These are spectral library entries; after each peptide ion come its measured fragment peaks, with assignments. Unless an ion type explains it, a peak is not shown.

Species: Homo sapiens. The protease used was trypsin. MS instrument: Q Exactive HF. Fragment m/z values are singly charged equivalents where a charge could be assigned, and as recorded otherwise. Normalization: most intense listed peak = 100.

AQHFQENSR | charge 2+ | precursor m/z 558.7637
175.12 15 y(1)
257.14 9 internal HF-CO
262.15 73 y(2)
276.13 8 internal FQ
285.14 12 internal HF
319.15 13 b(3)-H2O
337.16 18 b(3)
633.30 41 y(5)
780.36 100 y(6)
917.42 55 y(7)
Estimated confidence: 99%

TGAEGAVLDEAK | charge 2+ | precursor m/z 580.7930
147.11 16 y(1)
159.08 100 b(2)
173.09 14 internal AE-CO
201.09 10 internal AE
201.12 12 y(2)-NH3
212.10 16 b(3)-H2O
218.15 23 y(2)
230.11 44 b(3)
258.11 20 internal GAE
329.18 11 y(3)-H2O
347.19 11 y(3)
429.20 12 internal LDEA
462.22 28 y(4)
575.30 37 y(5)
674.37 27 y(6)
802.43 77 y(8)
931.46 17 y(9)
Estimated confidence: 99%